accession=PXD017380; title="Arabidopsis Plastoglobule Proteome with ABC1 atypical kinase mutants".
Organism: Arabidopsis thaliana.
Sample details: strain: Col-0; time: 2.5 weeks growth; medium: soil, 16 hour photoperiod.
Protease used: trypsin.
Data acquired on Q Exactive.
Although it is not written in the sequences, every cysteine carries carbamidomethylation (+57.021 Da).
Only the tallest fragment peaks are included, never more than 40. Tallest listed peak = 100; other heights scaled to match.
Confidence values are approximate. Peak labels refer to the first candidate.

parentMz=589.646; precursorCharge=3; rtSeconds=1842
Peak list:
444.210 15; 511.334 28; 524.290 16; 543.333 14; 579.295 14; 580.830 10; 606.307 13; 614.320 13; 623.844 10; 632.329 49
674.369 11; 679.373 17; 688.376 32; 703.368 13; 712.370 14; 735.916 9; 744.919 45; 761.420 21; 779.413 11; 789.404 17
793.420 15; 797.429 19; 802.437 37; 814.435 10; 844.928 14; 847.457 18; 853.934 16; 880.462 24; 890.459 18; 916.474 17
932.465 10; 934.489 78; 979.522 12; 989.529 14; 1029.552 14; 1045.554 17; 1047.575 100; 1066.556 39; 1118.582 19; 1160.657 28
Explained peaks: {"632.329": "y5", "847.457": "y7 +SK", "934.489": "y8 +S", "1047.575": "y9 +I", "524.290": "y9++", "1160.657": "y10 +I", "580.830": "y10++", "688.376": "y12++ +NT", "744.919": "y13++ +L", "802.437": "y14++ +D", "614.320": "y5-H2O", "916.474": "y8-H2O", "679.373": "y12-H2O++", "735.916": "y13-H2O++", "1118.582": "b10-NH3", "444.210": "DLNT internal"}
Candidate: YDLNTIISSKP(ox)KDEK - likely
Neutral mass: 1765.916 Da